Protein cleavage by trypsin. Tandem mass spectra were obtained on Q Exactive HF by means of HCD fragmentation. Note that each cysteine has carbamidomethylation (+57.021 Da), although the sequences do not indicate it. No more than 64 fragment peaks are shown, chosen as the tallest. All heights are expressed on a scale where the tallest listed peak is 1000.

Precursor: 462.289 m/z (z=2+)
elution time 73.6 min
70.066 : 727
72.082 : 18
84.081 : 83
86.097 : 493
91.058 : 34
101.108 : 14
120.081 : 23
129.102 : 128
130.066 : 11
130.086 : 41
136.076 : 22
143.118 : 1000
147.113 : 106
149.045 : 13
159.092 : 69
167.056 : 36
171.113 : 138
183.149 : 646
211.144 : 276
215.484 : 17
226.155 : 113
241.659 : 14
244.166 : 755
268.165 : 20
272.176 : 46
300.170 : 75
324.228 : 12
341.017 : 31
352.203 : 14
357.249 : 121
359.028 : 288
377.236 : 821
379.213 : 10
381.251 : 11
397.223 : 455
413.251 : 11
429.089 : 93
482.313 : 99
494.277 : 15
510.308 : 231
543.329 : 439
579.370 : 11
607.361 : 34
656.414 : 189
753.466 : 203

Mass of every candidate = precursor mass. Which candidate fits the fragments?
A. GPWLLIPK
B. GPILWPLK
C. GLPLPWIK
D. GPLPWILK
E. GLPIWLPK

GLPIWLPK (E). b and y ions matched: 3 for A, 6 for B, 8 for C, 3 for D and 10 for E.

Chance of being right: 0.99
Peak annotations:
m/z 143.12: a2
m/z 377.24: y6^2
m/z 244.17: y2
m/z 70.07: imm(P)
m/z 183.15: internal-LP-CO
m/z 86.10: imm(L/I)
m/z 397.22: internal-PIW
m/z 543.33: y4
m/z 211.14: internal-LP
m/z 510.31: internal-LPIW
m/z 753.47: y6
m/z 656.41: y5
m/z 171.11: b2
m/z 129.10: y1-H2O
m/z 357.25: y3
m/z 226.16: y2-H2O
m/z 147.11: y1
m/z 84.08: imm(K-NH3)
m/z 300.17: internal-IW
m/z 159.09: imm(W)
m/z 272.18: internal-IW-CO
m/z 130.09: y1-NH3
m/z 607.36: internal-PIWLP
m/z 268.17: b3
m/z 101.11: imm(K)
m/z 324.23: internal-LPI
m/z 381.25: b4